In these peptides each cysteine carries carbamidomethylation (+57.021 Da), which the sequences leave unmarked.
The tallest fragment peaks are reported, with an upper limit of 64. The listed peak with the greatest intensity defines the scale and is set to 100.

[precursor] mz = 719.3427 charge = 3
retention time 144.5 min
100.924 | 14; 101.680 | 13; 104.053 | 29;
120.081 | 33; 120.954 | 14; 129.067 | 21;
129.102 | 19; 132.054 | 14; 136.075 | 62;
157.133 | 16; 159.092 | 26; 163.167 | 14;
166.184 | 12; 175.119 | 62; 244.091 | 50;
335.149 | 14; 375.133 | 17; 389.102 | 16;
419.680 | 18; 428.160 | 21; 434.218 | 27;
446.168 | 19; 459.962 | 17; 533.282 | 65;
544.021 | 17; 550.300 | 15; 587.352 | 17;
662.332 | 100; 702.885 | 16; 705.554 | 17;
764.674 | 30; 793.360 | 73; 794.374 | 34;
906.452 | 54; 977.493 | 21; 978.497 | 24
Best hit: ENMAIIESYGAALMEVVCR
P(correct): 99%
Chemical formula: C91H150N24O30S3 | Monoisotopic mass: 2155.0112 Da | Source protein: MKIAA0225 protein (Nup205, Q6ZQG1) | Position in protein: 1524-1542 | Observed mass: 2155.006 Da
Assigned peaks: y1 +R at 175.119, y2 +C at 335.149, y3 +V at 434.218, y4 +V at 533.282, y5 +E at 662.332, y6 +M at 793.360, y7 +L at 906.452, y8 +A at 977.493, b2 +EN at 244.091, b3 +M at 375.133, b4 +A at 446.168, b4-18 at 428.160, int(GA) at 129.067, immonium M at 104.053, immonium Y at 136.075, y8 iso1 at 978.497

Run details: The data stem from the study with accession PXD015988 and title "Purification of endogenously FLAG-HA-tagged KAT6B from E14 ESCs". The origin of the sample is Mus musculus. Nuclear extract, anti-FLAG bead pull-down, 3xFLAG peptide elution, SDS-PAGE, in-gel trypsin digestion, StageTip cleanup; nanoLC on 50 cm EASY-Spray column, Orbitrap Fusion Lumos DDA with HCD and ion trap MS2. Sample details: strain: E14 embryonic stem cells; material: nuclear extract; genotype: endogenous N-terminal FLAG-HA-tagged Kat6b; treatment: FLAG affinity purification, bait KAT6B; extract: anti-FLAG pull-down eluate, in-gel trypsin digest. The proteins underwent trypsin digestion. Instrument and fragmentation method: Orbitrap Fusion Lumos, HCD.